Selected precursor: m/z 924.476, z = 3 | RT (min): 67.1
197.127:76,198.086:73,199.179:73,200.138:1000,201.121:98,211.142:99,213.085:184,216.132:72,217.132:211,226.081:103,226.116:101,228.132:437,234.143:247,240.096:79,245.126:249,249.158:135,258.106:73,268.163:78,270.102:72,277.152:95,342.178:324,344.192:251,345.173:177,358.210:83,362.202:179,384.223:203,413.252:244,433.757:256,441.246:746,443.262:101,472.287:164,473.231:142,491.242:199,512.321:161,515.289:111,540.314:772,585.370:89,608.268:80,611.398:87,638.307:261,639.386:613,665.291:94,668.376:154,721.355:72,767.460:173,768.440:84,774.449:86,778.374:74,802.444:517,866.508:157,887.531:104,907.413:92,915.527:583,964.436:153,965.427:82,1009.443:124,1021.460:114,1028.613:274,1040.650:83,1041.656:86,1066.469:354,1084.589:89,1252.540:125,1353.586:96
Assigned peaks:
mz,ion
200.138,a2
216.132,y2-H2O
228.132,b2
234.143,y2
342.178,int. PPF
344.192,y3-H2O
345.173,y3-NH3
362.202,y3
441.246,int. PPFV
443.262,int. PFVV
473.231,y4-H2O
491.242,y4
540.314,int. PPFVV
638.307,y5
668.376,b6
866.508,b8
1009.443,y8
1066.469,y9
1252.540,y10
1353.586,y11
Shortlist:
1. [Carbamidomethyl]-VAPPFVVVYLIYTWGNQEFEQSK, low, 60%

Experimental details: Runs compare knockout and wild-type samples across two acquisition batches. The later batch pairs liver and lung samples from individual knockout and wild-type animals; the earlier batch splits samples into H and L groups. Recorded for this sample: genotype: wild type. Proteins were subjected to digestion with trypsin. Which fragmentation method? HCD.